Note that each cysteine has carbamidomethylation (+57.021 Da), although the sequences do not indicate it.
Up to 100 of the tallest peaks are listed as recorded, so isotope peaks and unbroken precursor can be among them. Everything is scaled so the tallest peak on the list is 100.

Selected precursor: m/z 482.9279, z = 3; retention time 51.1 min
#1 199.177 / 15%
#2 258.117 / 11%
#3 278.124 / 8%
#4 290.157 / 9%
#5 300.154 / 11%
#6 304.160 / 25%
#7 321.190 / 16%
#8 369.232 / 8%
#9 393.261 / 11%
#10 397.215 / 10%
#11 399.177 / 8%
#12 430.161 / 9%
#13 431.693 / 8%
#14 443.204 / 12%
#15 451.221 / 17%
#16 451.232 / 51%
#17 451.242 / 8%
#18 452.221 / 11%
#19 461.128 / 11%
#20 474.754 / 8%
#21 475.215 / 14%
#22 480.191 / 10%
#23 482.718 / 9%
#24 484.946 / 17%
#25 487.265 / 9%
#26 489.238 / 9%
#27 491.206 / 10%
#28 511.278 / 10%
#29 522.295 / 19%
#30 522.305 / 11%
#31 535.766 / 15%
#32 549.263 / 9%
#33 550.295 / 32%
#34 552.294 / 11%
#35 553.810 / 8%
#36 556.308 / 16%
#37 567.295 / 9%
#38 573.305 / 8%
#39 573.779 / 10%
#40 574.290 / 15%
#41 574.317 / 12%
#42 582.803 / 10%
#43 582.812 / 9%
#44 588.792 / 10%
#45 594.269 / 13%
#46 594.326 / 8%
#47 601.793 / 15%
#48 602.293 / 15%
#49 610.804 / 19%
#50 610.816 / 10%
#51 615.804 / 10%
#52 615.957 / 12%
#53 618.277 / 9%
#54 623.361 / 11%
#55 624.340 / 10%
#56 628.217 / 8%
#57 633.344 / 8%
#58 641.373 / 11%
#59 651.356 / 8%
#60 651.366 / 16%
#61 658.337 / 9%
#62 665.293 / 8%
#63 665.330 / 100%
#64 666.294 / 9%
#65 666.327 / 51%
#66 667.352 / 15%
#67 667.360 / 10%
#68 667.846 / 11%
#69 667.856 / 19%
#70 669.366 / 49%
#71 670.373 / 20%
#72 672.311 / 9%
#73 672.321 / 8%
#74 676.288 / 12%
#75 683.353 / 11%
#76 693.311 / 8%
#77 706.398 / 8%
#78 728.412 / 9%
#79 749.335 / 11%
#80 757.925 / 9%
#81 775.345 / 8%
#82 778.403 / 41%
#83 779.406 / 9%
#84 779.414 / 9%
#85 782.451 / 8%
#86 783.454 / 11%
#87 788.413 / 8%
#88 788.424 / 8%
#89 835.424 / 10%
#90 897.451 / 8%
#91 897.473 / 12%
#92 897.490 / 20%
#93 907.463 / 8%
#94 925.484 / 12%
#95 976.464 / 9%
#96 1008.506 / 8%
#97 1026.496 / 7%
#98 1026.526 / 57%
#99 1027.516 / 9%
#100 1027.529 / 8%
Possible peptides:
#1 IIGHTFIDVFER 0.99
Chemical formula: C68H103N17O18
Explained intensity: 44%
Protein: GMP synthase [glutamine-hydrolyzing] (guaA, A0ABY6HYM2)
Protein positions: 301-312
Precursor neutral mass: 1445.762 Da
Order taken from the database: G3-H4, E11-R12
Interpreted peaks:
304.160  y2+
451.232  y3+
550.295  y4+
665.330  y5+
778.403  y6+
925.484  y7+
1026.526  y8+
610.804  y10++
667.352  y11++
522.305  b5+
669.366  b6+
782.451  b7+
897.490  b8+
907.463  y7-H2O+
1008.506  y8-H2O+
573.779  y9-NH3++
601.793  y10-H2O++
602.293  y10-NH3++
658.337  y11-H2O++
651.366  b6-H2O+
199.177  a2+
641.373  a6+
443.204  internal GHTF
667.856  y11++ iso1
670.373  b6+ iso1
779.406  y6+ iso1
1027.529  y8+ iso1

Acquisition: The sample comes from Candidatus Lokiarchaeum ossiferum. Sample conditions: material: formaldehyde-crosslinked cell lysate; treatment: anti-Lokiactin antibody pull-down; extract: immunoprecipitation, on-bead digest. Digest: trypsin. The mass spectrometer used for acquisition was timsTOF HT.